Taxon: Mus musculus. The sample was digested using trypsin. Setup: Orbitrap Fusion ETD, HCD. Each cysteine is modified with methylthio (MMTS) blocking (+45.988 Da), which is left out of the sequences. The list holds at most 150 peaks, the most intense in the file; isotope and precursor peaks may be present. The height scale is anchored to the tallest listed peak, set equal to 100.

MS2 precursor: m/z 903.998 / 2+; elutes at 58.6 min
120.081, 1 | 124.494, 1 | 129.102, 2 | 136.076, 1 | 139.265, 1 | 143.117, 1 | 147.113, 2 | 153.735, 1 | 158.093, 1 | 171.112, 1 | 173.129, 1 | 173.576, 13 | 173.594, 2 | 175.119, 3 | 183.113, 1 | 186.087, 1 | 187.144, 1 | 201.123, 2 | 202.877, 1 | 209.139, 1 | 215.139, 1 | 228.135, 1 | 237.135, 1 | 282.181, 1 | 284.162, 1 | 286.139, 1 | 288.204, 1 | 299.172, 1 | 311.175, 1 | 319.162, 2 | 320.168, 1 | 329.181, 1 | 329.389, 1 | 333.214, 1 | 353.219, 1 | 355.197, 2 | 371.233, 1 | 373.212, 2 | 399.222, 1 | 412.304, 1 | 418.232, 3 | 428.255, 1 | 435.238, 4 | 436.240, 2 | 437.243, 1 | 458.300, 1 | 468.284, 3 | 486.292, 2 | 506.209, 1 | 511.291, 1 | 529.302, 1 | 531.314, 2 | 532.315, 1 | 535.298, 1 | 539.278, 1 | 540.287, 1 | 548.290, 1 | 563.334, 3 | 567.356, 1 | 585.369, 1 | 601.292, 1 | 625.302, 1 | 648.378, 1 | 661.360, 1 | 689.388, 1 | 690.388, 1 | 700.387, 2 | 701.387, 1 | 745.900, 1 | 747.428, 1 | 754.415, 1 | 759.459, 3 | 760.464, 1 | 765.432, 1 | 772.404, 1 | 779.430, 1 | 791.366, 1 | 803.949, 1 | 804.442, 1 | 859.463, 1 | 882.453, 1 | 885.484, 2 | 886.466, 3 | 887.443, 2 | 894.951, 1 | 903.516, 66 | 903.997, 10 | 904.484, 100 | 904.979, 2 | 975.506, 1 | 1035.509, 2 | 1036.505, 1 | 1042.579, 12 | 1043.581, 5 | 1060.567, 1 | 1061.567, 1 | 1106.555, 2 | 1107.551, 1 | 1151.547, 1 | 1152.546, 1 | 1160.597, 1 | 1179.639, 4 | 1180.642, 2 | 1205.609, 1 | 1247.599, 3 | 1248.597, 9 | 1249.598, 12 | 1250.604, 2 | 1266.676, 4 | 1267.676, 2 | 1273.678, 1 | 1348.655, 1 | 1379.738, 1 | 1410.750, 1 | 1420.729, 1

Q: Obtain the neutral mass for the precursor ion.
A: The calculation (m/z − 1.00728) × 2 returns 1805.981 Da.

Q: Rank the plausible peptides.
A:
1. VTVQLSHPADMQLVLR (0.99)

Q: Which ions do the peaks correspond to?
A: 1042.58 (y9), 1043.58 (y9 13C), 1179.64 (y10), 1266.68 (y11), 435.24 (internal LSHP), 175.12 (y1), 759.46 (y6), 1180.64 (y10 13C), 1267.68 (y11 13C), 201.12 (b2), 436.24 (internal LSHP 13C), 1379.74 (y12), 1420.73 (b13), 183.11 (b2-H2O), 288.20 (y2), 745.90 (y13-NH3++), 437.24 (internal LSHP 13C2), 282.18 (b3-H2O), 428.26 (b4), 754.42 (y13++), 760.46 (y6 13C), 765.43 (b7), 747.43 (b7-H2O), 803.95 (y14++), 173.13 (a2), 158.09 (y1-NH3)

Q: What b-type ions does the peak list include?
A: b2, b4, b7 and b13.

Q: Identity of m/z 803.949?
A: It is y14++ at m/z 803.949: the last 14 residues (VQLSHPADMQLVLR), charge 2+.

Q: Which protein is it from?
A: Kinesin family member 13B (Kif13b, A0A286YCV9), residues 1252 to 1267.

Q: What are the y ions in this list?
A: y1, y2, y6, y9, y10, y11, y12, y13 and y14.